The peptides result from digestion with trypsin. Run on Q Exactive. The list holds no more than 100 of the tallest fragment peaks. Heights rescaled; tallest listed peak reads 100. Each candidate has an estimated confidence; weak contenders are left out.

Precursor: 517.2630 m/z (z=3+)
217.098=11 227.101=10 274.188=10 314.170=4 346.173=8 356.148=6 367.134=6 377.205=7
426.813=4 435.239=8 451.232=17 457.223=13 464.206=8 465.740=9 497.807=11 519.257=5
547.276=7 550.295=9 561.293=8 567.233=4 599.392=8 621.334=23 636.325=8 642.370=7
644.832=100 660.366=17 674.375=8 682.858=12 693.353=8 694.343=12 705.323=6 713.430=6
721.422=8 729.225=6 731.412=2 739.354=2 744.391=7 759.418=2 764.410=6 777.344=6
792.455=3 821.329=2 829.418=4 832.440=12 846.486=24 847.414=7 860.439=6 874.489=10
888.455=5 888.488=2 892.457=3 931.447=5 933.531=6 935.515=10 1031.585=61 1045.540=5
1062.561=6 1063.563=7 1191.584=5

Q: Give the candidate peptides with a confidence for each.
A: FNPEESPKAVFER - secure, 99%

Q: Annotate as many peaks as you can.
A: [(644.832, "y11^2"), (846.486, "y7"), (621.334, "y5"), (451.232, "y3"), (550.295, "y4"), (636.325, "y11-NH3^2"), (1063.563, "y9+i"), (1062.561, "y9"), (356.148, "internal-PEE"), (933.531, "y8"), (1045.540, "y9-NH3"), (1191.584, "y10"), (731.412, "y6-H2O")]